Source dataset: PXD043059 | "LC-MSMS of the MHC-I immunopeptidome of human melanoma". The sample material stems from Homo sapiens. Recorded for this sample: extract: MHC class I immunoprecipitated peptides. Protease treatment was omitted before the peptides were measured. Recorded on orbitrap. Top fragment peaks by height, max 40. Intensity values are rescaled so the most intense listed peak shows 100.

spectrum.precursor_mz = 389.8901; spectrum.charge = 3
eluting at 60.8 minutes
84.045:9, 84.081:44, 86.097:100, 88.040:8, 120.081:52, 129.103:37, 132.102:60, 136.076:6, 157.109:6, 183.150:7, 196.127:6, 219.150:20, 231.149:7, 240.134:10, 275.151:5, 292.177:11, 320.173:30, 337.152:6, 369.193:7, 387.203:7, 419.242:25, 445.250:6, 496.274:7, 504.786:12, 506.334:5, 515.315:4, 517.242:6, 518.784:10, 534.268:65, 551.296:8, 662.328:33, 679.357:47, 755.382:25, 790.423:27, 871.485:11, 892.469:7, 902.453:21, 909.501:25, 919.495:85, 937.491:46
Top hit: RYVDQKFVL, probability 99%
Mass error: +3.1 ppm | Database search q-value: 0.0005 | Protein: Serine/threonine-protein phosphatase 2A 56 kDa regulatory subunit beta isoform (PPP2R5B, Q15173) | Position in protein: 188-196 | Order taken from the database: R1-Y2
Fragment assignments: imm L/I 86.10; b4 534.27; y1 132.10; imm F 120.08; b7 937.49; imm K-NH3 84.08; b5 662.33; b2 320.17; b6 790.42; a7 909.50; b3 419.24; a2 292.18; b8^2 518.78; imm Q-NH3 84.05; imm D 88.04; b6-NH3^2 387.20; imm Y 136.08; b4-NH3 517.24; y4 506.33